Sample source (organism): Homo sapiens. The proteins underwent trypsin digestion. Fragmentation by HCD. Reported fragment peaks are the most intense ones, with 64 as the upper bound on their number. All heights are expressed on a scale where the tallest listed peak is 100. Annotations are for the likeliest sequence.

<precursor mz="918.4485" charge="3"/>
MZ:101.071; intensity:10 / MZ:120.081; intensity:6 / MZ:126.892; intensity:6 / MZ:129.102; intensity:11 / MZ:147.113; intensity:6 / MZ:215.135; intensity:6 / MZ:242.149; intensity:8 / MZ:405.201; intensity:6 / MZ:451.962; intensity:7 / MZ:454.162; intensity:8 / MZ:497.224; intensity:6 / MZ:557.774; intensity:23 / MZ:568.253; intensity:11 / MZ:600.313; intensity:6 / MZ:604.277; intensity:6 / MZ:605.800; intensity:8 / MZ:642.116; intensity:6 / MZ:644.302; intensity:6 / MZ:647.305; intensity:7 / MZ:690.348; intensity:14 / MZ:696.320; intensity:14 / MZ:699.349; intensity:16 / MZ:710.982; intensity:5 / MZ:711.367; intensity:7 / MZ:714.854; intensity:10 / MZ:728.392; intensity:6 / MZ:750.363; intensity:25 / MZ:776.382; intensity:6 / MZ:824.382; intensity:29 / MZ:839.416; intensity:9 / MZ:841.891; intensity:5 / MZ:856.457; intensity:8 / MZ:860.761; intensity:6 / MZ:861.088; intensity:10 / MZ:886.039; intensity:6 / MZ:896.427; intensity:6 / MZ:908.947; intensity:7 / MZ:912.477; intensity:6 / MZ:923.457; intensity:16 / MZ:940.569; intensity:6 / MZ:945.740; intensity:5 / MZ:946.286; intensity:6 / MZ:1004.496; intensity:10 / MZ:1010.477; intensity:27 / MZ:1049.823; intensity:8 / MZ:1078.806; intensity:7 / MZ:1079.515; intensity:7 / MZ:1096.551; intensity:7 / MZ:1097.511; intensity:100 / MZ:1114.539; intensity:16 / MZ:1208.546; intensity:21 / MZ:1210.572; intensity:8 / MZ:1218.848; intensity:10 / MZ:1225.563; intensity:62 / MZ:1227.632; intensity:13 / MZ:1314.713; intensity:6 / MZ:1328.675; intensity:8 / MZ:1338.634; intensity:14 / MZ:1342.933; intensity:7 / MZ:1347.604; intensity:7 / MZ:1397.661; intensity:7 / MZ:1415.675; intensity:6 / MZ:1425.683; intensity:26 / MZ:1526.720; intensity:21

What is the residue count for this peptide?
23 residues long.

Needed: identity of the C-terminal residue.
Lysine, i.e. K.

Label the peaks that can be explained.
[(147.113, "y1 +K"), (405.201, "y3 +EE"), (568.253, "y4 +Y"), (696.320, "y5 +Q"), (824.382, "y6 +Q"), (923.457, "y7 +V"), (1010.477, "y8 +S"), (1097.511, "y9 +S"), (1225.563, "y10 +Q"), (1338.634, "y11 +L"), (1425.683, "y12 +S"), (1526.720, "y13 +T"), (728.392, "b6"), (856.457, "b7 +Q"), (1114.539, "b9 +EE"), (557.774, "b9++"), (1227.632, "b10 +I"), (1328.675, "b11 +T"), (1415.675, "b12 +S"), (129.102, "y1-H2O"), (497.224, "y8-NH3++"), (1079.515, "y9-H2O"), (1208.546, "y10-NH3"), (604.277, "y10-H2O++"), (1004.496, "y17-H2O++"), (120.081, "b2-H2O++"), (711.367, "b6-NH3"), (839.416, "b7-NH3"), (1210.572, "b10-NH3"), (605.800, "b10-NH3++"), (699.349, "b12-H2O++"), (101.071, "a1"), (242.149, "int LQ")]

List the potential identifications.
QKQETLQEEITSLQSSVQQYEEK, probability 0.90

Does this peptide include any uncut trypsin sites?
1, on the C-terminal side of K2.

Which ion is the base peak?
The ion y9 gives the peak at m/z 1097.511; it corresponds to the last 9 residues (SSVQQYEEK), charge 1+.

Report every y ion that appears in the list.
y1, y3, y4, y5, y6, y7, y8, y9, y10, y11, y12 and y13.

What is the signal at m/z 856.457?
That peak, m/z 856.457, is b7: the first 7 residues (QKQETLQ), charge 1+.